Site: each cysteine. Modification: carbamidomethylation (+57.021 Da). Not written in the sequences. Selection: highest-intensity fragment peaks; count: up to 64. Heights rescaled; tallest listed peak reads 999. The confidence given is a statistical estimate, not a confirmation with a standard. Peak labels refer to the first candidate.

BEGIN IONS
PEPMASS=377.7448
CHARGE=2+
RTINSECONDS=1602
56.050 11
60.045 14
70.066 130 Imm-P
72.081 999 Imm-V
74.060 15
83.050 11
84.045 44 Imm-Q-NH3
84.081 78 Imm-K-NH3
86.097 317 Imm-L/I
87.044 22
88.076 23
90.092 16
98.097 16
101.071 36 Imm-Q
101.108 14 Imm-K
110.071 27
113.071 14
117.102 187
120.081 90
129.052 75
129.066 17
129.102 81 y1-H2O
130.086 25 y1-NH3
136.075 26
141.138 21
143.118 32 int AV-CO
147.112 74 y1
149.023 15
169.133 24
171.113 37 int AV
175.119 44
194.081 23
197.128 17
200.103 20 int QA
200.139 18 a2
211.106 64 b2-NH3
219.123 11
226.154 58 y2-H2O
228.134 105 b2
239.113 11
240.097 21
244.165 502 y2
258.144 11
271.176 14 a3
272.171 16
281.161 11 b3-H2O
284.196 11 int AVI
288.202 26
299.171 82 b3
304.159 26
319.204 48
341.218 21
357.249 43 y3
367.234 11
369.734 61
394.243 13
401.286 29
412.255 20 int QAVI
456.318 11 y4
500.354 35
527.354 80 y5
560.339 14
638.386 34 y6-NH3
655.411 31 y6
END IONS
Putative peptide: VQAVIPK (firm)
Mods: none
Formula: C35H63N9O9
Error: +0.2 ppm
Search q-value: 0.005
Precursor neutral mass: 753.475 Da

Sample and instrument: Recorded for this sample: material: lung. For digestion, trypsin was used. MS/MS fragmentation: HCD.